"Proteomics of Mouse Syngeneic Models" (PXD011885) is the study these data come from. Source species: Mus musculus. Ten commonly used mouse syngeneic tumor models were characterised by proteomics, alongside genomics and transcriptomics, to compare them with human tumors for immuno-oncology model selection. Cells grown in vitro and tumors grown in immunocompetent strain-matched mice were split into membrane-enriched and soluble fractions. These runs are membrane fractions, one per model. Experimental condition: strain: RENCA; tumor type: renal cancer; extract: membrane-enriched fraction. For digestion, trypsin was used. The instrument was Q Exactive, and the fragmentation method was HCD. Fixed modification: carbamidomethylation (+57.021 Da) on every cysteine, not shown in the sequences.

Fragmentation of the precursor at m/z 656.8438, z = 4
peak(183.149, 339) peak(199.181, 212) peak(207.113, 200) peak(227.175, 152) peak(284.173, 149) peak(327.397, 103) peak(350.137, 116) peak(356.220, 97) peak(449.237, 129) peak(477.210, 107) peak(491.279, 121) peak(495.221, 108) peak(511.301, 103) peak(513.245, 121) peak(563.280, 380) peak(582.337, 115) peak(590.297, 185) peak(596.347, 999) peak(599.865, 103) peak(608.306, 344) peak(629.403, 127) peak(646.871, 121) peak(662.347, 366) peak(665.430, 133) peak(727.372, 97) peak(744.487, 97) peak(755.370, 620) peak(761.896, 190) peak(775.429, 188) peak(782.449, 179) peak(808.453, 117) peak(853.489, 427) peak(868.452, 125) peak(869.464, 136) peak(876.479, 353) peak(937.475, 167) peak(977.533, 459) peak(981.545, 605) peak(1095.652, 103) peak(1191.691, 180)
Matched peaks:
y12++ 596.347
b6 755.370
y10 981.545
y8 853.489
b5 608.306
y15++ 761.896
b5-H2O 590.297
y12 1191.691
y7 782.449
b8-H2O 937.475
y2 284.173
b7 868.452
int. HDLF 513.245
y10++ 491.279
y13++ 646.871
int. SFD 350.137
y5 582.337
b4 495.221
b4-H2O 477.210
y4 511.301
Best hit: EIHDLFLSFDDTPLGAASLAQVHK (99%)
PTMs: none | Precursor mass error: +6.8 ppm | Share of listed intensity explained: 57% | Bonds covered: 13 of 23 | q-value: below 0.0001 | Source protein: AarF domain-containing protein kinase 1 (Adck1, Q9D0L4) | Taxon: Mus musculus | Residues whose order the peaks leave open: E1-D4, S8-F9, P13-L14, G15-A16, S18-L19, Q21-V22, H23-K24